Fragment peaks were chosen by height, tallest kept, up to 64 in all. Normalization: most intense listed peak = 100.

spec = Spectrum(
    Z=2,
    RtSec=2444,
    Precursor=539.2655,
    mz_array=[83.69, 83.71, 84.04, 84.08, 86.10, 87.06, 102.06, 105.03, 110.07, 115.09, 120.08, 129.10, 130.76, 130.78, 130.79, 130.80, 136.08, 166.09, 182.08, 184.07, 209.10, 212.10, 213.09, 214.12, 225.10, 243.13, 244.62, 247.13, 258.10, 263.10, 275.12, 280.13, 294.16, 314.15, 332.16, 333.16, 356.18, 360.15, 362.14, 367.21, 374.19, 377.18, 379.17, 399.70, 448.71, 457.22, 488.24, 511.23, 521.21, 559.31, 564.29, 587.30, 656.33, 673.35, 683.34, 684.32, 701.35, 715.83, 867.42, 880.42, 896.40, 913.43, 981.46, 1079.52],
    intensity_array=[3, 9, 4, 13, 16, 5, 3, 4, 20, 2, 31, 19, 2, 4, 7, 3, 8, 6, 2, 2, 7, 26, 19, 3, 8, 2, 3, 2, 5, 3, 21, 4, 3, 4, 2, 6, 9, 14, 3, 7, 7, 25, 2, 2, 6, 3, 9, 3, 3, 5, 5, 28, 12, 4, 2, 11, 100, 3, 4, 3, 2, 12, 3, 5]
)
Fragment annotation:
b6	701.35
imm(F)	120.08
b5	587.30
int NP	212.10
y3	377.18
b2	275.12
imm(H)	110.07
y3-NH3	360.15
b6-NH3	684.32
b3-H2O	356.18
b4	488.24
b3	374.19
y1	166.09
a5	559.31
imm(N)	87.06
y2	280.13
a6	673.35
int VN	214.12
b4++	244.62
b5++	294.16
y2-NH3	263.10
b6-H2O	683.34
b7++	399.70
a2	247.13
Best hit: HHVNVNPNF, 99%
Modified residues: none | Elemental formula: C48H68N16O13 | Protein match: ATP-dependent RNA helicase DHX58 (DHX58, Q96C10) | Position in protein: 576-584 | Measured neutral mass: 1076.516 Da | Order not fixed by the main ion series: none

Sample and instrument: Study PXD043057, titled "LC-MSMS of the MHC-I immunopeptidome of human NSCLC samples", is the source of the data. Organism(s): Homo sapiens. Experimental condition: material: lung tumor tissue; clinical group: non-small cell lung carcinoma; extract: MHC class I immunoprecipitation (W6/32), eluted peptides. The workflow contained no protease digestion step. Mass spectrometer used: orbitrap.